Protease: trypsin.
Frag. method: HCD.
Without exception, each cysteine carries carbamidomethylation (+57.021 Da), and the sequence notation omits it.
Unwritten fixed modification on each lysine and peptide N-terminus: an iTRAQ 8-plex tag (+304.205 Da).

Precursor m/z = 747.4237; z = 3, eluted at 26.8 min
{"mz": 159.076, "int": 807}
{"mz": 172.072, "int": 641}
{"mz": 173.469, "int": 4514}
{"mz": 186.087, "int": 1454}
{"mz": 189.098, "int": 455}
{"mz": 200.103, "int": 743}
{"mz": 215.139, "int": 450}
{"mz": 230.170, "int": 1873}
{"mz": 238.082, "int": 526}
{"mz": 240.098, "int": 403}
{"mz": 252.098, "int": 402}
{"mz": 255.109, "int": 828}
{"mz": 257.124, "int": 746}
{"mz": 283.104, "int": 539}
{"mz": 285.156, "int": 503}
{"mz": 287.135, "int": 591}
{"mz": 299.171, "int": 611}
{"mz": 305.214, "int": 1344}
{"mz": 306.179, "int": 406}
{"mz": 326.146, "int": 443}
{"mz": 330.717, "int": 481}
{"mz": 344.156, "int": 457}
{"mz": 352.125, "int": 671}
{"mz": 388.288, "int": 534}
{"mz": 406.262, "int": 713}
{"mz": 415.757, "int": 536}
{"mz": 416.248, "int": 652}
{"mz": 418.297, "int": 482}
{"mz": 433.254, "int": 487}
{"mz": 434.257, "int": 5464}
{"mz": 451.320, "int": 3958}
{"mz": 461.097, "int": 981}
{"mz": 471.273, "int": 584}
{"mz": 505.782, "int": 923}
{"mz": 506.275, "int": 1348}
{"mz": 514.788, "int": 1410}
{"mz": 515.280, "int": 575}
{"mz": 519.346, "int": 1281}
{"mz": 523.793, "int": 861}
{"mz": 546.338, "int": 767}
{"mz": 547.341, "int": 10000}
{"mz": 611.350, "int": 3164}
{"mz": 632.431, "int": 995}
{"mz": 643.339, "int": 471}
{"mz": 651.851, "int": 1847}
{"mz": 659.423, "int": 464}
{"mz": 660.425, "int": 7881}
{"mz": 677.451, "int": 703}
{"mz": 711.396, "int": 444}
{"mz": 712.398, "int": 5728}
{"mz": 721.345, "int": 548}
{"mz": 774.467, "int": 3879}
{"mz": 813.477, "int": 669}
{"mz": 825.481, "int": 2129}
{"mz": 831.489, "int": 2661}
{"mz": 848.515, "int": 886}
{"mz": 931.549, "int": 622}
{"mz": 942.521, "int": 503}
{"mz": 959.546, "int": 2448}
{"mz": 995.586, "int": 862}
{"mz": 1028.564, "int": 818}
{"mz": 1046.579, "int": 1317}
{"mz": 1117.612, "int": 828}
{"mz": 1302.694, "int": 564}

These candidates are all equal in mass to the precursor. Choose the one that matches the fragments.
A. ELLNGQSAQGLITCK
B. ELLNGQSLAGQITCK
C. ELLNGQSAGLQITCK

Pick A, ELLNGQSAQGLITCK.

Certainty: 99%
Marked peaks: y1 = 451.320, y2 = 611.350, y2++ = 306.179, y3 = 712.398, y4 = 825.481, y6 = 995.586, b1 = 434.257, b2 = 547.341, b3 = 660.425, b4 = 774.467, b5 = 831.489, b6 = 959.546, b7 = 1046.579, b8 = 1117.612, b10 = 1302.694, b5-H2O = 813.477, b6-NH3 = 942.521, b7-H2O = 1028.564, a1 = 406.262, a2 = 519.346, a3 = 632.431, a6 = 931.549, int. SA = 159.076, int. NG = 172.072, int. GQ = 186.087, int. AQ = 200.103, int. IT = 215.139, int. AQG = 257.124, int. LNG = 285.156, int. QSA = 287.135, int. QGL = 299.171, int. GQSA = 344.156, tag ion = 305.214